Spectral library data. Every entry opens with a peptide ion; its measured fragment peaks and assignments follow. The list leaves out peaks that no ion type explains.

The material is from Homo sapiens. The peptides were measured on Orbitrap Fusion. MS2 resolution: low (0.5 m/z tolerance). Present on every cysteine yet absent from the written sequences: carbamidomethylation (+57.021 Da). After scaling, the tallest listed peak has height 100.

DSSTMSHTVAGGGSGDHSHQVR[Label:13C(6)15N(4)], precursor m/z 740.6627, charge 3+
[175.0, 29] [a2]
[185.1, 59] [y1]
[203.0, 23] [b2]
[272.0, 28] [b3-18]
[284.1, 17] [y2]
[373.1, 45] [b4-18]
[387.3, 73] [y6^2]
[412.2, 27] [y3]
[537.9, 20] [b11^2 or y16^3]
[545.4, 22] [y10^2]
[549.2, 53] [y4]
[550.2, 16] [y4+i]
[567.0, 20] [y17^3]
[593.4, 17] [y12-18^2]
[602.3, 59] [y12^2]
[636.3, 84] [y5]
[637.6, 65] [y13^2]
[644.5, 28] [y19^3]
[687.4, 53] [y14^2]
[702.3, 18] [y21^3]
[734.8, 100] [p-18^3]
[737.9, 70] [y15^2]
[773.3, 49] [y6]
[774.4, 16] [y6+i]
[806.4, 63] [y16^2]
[829.3, 19] [b8-18]
[847.3, 19] [b8]
[849.8, 33] [y17^2]
[915.5, 26] [y18^2]
[928.4, 16] [b9-18 or y8-17]
[945.4, 19] [y8]
[946.4, 20] [b9]
[1009.6, 18] [y20^2 or b21-18^2]
[1146.4, 16] [y11]
[1203.5, 41] [y12]
[1204.5, 24] [y12+i]
[1274.5, 56] [y13]
[1373.6, 20] [y14]
ID confidence: near certain

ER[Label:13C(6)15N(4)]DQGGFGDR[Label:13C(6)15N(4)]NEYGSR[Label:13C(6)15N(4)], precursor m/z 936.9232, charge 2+
[167.1, 1] [y1-18]
[185.1, 2] [y1]
[279.1, 2] [b2-17]
[296.1, 2] [b2]
[411.2, 8] [b3]
[412.2, 2] [b3+i]
[492.3, 5] [y4]
[621.3, 1] [y5]
[732.0, 5] [y13^2]
[735.3, 3] [y6]
[736.3, 2] [y6+i]
[780.4, 2] [y14-18^2]
[789.5, 4] [y14^2]
[845.0, 11] [b15^2]
[863.5, 4] [y15-18^2]
[872.6, 3] [y15^2]
[883.3, 4] [y7-18]
[884.5, 1] [y7-18+i]
[901.4, 9] [y7]
[902.4, 3] [y7+i]
[928.1, 100] [p-18^2]
[954.3, 2] [b9-18]
[972.3, 11] [b9]
[973.3, 8] [b9+i]
[1444.6, 2] [y13-18]
[1445.6, 2] [y13-17]
ID confidence: near certain

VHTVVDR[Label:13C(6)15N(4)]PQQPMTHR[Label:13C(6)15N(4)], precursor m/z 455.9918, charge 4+
[185.1, 63] [y1]
[209.1, 21] [a2]
[237.1, 100] [b2]
[304.2, 9] [y2-18]
[320.1, 13] [b3-18]
[322.2, 24] [y2]
[326.2, 15] [b6^2 or y5^2]
[338.1, 19] [b3]
[409.2, 9] [b7^2 or a4]
[419.2, 12] [b4-18]
[423.2, 84] [y3]
[424.2, 13] [y3+i]
[437.2, 11] [b4]
[512.9, 26] [b9-18^2]
[554.3, 31] [y4]
[555.3, 10] [y4+i]
[576.9, 26] [b10-18^2 or y9-18^2]
[586.0, 20] [y9^2 or b10^2]
[633.3, 11] [b6-18 or y5-18]
[634.5, 14] [b11^2 or y10-18^2]
[643.5, 12] [y10^2]
[651.3, 43] [y5]
[652.2, 14] [y5+i]
[692.9, 55] [y11^2]
[742.5, 10] [y12^2]
[1004.4, 9] [y8]
ID confidence: near certain

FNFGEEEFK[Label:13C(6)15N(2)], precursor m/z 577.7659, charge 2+
[137.1, 100] [y1-18]
[155.0, 91] [y1]
[234.1, 26] [a2]
[245.1, 48] [b2-17]
[262.0, 64] [b2]
[284.1, 14] [y2-18]
[302.1, 56] [y2]
[392.1, 15] [b3-17]
[413.2, 18] [y3-18]
[431.2, 68] [y3]
[542.3, 35] [y4-18]
[560.2, 53] [y4]
[561.2, 24] [y4+i]
[689.3, 18] [y5]
[746.3, 60] [y6]
[747.3, 24] [y6+i]
[893.4, 60] [y7]
[894.4, 32] [y7+i]
[990.3, 23] [y8-17]
[991.3, 12] [y8-17+i]
[1007.4, 20] [y8]
[1008.4, 15] [y8+i]
ID confidence: near certain

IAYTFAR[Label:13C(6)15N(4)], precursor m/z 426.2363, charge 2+
[120.2, 66] [F immonium]
[136.1, 74] [Y immonium]
[157.1, 68] [a2]
[167.1, 15] [b2-18 or y1-18]
[185.1, 78] [y1 or b2]
[238.1, 25] [y2-18]
[256.1, 9] [y2]
[320.2, 5] [a3]
[385.2, 19] [y3-18]
[403.2, 26] [y3]
[404.2, 4] [y3+i]
[486.2, 12] [y4-18]
[504.3, 46] [y4]
[505.2, 10] [y4+i]
[649.3, 17] [b6-18 or y5-18]
[667.3, 100] [y5]
[668.3, 26] [y5+i]
[720.3, 9] [y6-18]
[738.3, 91] [y6]
[739.3, 27] [y6+i]
ID confidence: near certain

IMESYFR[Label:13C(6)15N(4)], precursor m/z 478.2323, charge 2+
[104.0, 26] [M immonium]
[120.1, 29] [F immonium]
[136.1, 30] [Y immonium]
[167.1, 14] [y1-18]
[185.1, 36] [y1]
[217.1, 100] [a2]
[245.1, 14] [b2]
[314.2, 27] [y2-18]
[332.1, 12] [y2]
[495.2, 9] [y3]
[564.2, 6] [y4-18]
[582.3, 49] [y4]
[583.3, 14] [y4+i]
[693.3, 17] [y5-18]
[711.3, 100] [y5]
[824.3, 5] [y6-18]
[825.4, 8] [y6-17]
[842.3, 71] [y6]
[843.3, 34] [y6+i]
ID confidence: near certain